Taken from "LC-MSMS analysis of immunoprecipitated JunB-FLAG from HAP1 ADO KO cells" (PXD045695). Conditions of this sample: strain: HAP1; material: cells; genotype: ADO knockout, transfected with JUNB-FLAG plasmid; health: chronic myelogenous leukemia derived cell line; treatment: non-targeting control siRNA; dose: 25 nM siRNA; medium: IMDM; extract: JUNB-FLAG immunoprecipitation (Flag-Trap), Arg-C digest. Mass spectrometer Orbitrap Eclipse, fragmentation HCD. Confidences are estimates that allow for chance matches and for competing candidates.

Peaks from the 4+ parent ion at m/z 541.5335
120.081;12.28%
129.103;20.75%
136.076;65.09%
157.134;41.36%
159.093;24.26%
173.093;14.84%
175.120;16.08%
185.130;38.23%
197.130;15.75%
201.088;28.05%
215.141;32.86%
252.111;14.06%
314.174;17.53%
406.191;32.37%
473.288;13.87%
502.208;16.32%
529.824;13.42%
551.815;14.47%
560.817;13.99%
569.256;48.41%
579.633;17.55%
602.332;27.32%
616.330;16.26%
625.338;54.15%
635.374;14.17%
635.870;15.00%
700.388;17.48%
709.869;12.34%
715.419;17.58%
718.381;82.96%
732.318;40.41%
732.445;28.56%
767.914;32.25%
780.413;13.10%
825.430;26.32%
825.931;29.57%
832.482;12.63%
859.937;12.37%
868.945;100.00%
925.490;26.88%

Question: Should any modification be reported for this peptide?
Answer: None.

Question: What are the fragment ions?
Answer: 175.120: y1, 732.445: y6, 560.817: y9²⁺, 625.338: y10²⁺, 718.381: y11²⁺, 767.914: y12²⁺, 825.430: y13²⁺, 868.945: y14²⁺, 579.633: y14³⁺, 925.490: y15²⁺, 185.130: b2, 314.174: b3, 715.419: y6-NH3, 551.815: y9-H2O²⁺, 616.330: y10-H2O²⁺, 709.869: y11-NH3²⁺, 859.937: y14-H2O²⁺, 157.134: a2, 173.093: int(AE-CO), 197.130: int(TL-H2O), 201.088: int(AE), 215.141: int(TL), 159.093: imm(W), 825.931: y13²⁺+i

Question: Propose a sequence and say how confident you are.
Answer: {"LAEISDVWEEMKTTLKNR": "99%"}

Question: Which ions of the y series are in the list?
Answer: y1, y6, y9, y10, y11, y12, y13, y14 and y15.

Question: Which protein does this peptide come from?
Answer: Spectrin beta chain, non-erythrocytic 1 (SPTBN1, Q01082), residues 1037 to 1054.